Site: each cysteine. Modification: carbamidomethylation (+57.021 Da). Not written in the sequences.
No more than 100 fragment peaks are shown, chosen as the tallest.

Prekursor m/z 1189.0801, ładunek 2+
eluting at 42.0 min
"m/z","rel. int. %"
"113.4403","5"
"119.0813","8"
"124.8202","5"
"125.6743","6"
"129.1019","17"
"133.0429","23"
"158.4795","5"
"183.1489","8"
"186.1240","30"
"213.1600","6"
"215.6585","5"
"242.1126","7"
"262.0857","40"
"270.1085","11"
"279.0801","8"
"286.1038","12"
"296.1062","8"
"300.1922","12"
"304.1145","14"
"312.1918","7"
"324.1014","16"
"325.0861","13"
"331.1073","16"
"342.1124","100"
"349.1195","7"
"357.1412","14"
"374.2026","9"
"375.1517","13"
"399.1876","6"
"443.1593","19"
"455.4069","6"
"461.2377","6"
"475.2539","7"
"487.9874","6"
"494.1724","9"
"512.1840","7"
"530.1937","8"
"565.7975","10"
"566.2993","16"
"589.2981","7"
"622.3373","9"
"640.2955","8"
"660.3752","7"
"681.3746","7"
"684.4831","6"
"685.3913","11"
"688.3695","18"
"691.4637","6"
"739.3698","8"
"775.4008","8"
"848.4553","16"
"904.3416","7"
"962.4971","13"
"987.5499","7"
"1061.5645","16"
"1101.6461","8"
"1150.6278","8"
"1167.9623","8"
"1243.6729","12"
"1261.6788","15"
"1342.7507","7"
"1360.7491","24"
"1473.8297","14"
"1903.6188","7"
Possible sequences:
1. STGKPTLYNVSLVLSDTASTCY (very strong, 99%)
Molecular formula: C103H165N25O37S
Theoretical neutral mass: 2376.1519 Da
Precursor mass error: -2.6 ppm
Bond coverage: 11 of 21
Ion assignments: immonium C(cam) 133.04, SDT-H2O internal 286.10, VSL internal 300.19, SDT internal 304.11, PTL internal 312.19, y2-H2O 324.10, STC-H2O internal 331.11, y2 342.11, STC internal 349.12, b4 374.20, SDTA internal 375.15, y3 443.16, PTLY internal 475.25, y4-H2O 512.18, y4 530.19, b11-H2O++ 565.80, PTLYN internal 589.30, b12-H2O++ 622.34, b7 685.39, PTLYNV internal 688.37, b8 848.46, y8 904.34, b9 962.50, b10 1061.56, b12-H2O 1243.67, b12 1261.68, b13-H2O 1342.75, b13 1360.75, b14 1473.83

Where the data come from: Peptides were produced with trypsin as the protease. Instrument used: Q Exactive.